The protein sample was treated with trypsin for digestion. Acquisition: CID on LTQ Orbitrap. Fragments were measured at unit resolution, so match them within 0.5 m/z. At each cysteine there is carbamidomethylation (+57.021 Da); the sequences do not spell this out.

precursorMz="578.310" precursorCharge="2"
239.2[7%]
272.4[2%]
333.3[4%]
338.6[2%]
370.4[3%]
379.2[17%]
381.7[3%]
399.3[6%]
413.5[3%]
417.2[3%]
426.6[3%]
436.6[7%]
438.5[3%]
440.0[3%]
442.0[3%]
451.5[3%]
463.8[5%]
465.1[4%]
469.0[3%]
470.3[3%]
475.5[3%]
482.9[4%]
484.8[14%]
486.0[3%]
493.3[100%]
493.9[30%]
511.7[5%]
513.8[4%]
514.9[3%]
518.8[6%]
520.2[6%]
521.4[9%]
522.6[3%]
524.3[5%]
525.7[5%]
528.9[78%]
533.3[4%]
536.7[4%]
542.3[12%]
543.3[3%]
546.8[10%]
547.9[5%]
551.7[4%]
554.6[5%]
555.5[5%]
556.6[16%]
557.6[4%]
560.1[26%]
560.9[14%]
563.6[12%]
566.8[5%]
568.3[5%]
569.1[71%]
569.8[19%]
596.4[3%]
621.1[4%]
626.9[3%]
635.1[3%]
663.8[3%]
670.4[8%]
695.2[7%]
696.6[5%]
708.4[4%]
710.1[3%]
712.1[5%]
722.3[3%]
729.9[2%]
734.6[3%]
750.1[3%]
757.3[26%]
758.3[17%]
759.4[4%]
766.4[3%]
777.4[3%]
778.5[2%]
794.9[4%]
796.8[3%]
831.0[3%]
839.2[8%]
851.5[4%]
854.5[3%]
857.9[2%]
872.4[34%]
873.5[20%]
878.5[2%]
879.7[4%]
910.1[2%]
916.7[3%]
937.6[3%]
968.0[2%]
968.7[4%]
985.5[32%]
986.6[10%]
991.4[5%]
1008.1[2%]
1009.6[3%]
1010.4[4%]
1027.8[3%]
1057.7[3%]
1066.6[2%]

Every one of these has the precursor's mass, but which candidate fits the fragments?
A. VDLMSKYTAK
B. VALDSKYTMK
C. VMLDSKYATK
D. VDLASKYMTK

Pick B, VALDSKYTMK. b and y ions matched in the spectrum: 2 for A, 15 for B, 2 for C and 9 for D.

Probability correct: 0.99
Fragment assignments: y3 = 379.2; b4 = 399.3; y8^2+ = 493.3; y9^2+ = 528.9; y4 = 542.3; y4 isotope = 543.3; precursor-18^2+ = 569.1; b6-18 = 596.4; y5 = 670.4; y6 = 757.3; b7 = 777.4; y7 = 872.4; y7 isotope = 873.5; b8 = 878.5; y8 = 985.5; y8 isotope = 986.6